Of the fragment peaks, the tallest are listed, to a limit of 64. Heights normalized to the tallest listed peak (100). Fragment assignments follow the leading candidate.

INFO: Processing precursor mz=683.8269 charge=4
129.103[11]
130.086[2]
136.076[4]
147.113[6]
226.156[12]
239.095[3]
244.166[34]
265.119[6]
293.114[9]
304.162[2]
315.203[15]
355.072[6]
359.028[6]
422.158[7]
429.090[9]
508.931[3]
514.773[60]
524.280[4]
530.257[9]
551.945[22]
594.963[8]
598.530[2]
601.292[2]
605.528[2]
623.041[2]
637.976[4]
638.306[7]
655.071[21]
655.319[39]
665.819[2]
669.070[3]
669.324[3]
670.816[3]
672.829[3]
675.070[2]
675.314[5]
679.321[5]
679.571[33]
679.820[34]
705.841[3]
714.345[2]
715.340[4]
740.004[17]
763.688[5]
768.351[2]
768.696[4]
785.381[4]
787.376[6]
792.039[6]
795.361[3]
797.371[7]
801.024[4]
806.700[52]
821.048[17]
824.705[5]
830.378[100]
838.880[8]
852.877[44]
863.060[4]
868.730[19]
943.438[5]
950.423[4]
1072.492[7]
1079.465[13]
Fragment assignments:
147.113 → y1
244.166 → y2
315.203 → y3
514.773 → y9 2+
508.931 → y13 3+
551.945 → y14 3+
594.963 → y15 3+
637.976 → y16 3+
787.376 → y19 3+
623.041 → y20 4+
655.071 → y21 4+
950.423 → b7
1079.465 → b8
852.877 → b13 2+
740.004 → b17 3+
763.688 → b18 3+
806.700 → b19 3+
830.378 → b20 3+
129.103 → y1-H2O
130.086 → y1-NH3
226.156 → y2-H2O
675.314 → b5-NH3
679.321 → p-H2O 4+
679.571 → p-NH3 4+
265.119 → int YE-CO
293.114 → int YE
422.158 → int YEE
136.076 → imm Y
638.306 → y16 3+ 13C
655.319 → y21 4+ 13C
679.820 → p-NH3 4+ 13C
Proposed sequence: DKERYEEEERPNEIREDAEAPK
How sure: confident
Not ruled out: none
Chemical formula: C113H178N34O45
Share of listed intensity explained: 78%
Backbone bonds with an ion: 13 of 21
Source protein: CXADR-like membrane protein (CLMP, Q9H6B4)
Protein positions: 260-281
Species: Homo sapiens
Measured neutral mass: 2731.278 Da

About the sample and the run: Organism(s): Homo sapiens. Proteins were digested with trypsin. The experiment used HCD for fragmentation.